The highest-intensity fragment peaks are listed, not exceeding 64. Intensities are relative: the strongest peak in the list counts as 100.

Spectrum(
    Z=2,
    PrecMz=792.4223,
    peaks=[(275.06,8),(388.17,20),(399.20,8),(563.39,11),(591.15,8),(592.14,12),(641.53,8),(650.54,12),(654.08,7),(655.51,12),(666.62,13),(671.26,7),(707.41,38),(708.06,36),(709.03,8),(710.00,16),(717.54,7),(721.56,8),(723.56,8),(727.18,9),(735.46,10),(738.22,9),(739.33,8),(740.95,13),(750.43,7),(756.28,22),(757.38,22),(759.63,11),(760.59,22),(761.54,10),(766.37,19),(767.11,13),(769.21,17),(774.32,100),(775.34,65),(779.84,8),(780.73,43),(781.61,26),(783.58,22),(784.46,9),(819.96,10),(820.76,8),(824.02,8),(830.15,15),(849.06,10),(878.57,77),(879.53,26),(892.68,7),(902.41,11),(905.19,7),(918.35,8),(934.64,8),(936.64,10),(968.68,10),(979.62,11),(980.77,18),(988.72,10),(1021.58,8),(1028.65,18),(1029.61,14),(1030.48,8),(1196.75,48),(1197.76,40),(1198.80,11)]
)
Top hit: NC[+57.0215]LPAPPLASPPPPR
Confidence: confident, 99%
Next best: none close
Mods: carbamidomethylation on C2
Chemical formula: C71H114N20O19S
Bonds covered: 8 of 14
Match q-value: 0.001
Protein's organism: Chlamydomonas reinhardtii
Order not fixed by the main ion series: P4-A5, P11-R15
Identified fragments: 563.39: y5 | 650.54: y6 | 721.56: y7 | 1028.65: y10 | 1196.75: y12 | 655.51: y13²⁺ | 735.46: y14²⁺ | 275.06: b2 | 388.17: b3 | 750.43: b7 | 934.64: b9 | 1021.58: b10 | 783.58: precursor-H2O²⁺ | 1029.61: y10 13C | 1197.76: y12 13C

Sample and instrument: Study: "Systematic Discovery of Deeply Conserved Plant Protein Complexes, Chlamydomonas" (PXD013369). The sample comes from Chlamydomonas reinhardtii. Recorded for this sample: run type: fraction series; strain: UTEX 2337 (cell wall-less); material: whole cells; extract: nuclear extract (CelLytic PN kit); method: size exclusion fractionation (BioSep-SEC-s4000), Orbitrap Fusion; fraction: 27. Protease for the digest: trypsin. The fragment scans are low resolution (about ±0.5 m/z).